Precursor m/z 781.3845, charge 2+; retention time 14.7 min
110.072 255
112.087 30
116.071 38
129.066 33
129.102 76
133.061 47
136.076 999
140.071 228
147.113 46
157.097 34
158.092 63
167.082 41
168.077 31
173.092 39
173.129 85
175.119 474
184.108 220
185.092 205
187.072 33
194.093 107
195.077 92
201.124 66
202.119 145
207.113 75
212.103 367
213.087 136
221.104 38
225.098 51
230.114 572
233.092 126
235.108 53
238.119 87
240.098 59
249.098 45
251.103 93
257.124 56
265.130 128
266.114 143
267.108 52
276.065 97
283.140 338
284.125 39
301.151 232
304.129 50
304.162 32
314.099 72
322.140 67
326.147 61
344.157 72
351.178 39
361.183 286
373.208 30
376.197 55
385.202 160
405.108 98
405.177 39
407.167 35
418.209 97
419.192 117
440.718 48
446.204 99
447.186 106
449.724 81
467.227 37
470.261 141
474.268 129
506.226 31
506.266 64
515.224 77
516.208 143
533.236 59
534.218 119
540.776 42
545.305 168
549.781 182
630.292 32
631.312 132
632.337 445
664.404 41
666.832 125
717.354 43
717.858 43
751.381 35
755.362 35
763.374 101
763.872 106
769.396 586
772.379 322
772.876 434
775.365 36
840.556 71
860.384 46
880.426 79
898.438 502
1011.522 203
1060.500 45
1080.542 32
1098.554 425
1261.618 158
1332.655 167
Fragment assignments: y1 +R = 175.12, y2 +E = 304.16, y3 +G = 361.18, y4 +I = 474.27, y5 +A = 545.31, y6 +S = 632.34, y7 +H = 769.40, y7 2+ = 385.20, y8 +E = 898.44, y8 2+ = 449.72, y9 +I = 1011.52, y9 2+ = 506.27, y10 +S = 1098.55, y10 2+ = 549.78, y11 +Y = 1261.62, y11 2+ = 631.31, y12 +A = 1332.66, y12 2+ = 666.83, y13 2+ +T = 717.35, b2 +QT = 230.11, b3 +A = 301.15, y1-NH3 = 158.09, y3-NH3 = 344.16, y7-H2O = 751.38, y7-H2O 2+ = 376.20, y8-H2O = 880.43, y8-H2O 2+ = 440.72, y10-H2O = 1080.54, y10-H2O 2+ = 540.78, b2-H2O = 212.10, b2-NH3 = 213.09, b3-H2O = 283.14, b3-NH3 = 284.13, b4-H2O = 446.20, b4-NH3 = 447.19, b5-H2O = 533.24, b5-NH3 = 534.22, b7-H2O = 775.37, a2 = 202.12, parent-H2O 2+ = 772.38, parent-NH3 2+ = 772.88, int(TA) = 173.09, int(SI-CO) = 173.13, int(GE) = 187.07, int(SI) = 201.12, int(AY-CO) = 207.11, int(HS) = 225.10, int(YS-H2O) = 233.09, int(AY) = 235.11, int(EH-H2O) = 249.10, int(YS) = 251.10, int(EH) = 267.11, int(AYS-H2O) = 304.13, int(AYS) = 322.14, int(SIEH) = 467.23, imm. H = 110.07, imm. R-NH3 = 112.09, imm. Y = 136.08, y13 2+ isotope = 717.86
Best match: QTAYSIEHSAIGER
Confidence: 0.99
Formula: C66H104N20O24
Calculated mass: 1560.7532 Da
Explained intensity: 75%
Measured neutral mass: 1560.754 Da

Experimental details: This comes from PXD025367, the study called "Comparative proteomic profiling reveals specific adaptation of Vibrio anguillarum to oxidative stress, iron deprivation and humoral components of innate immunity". organism=Vibrio anguillarum. Protease used: trypsin. Spectra from Q Exactive, fragmentation method HCD.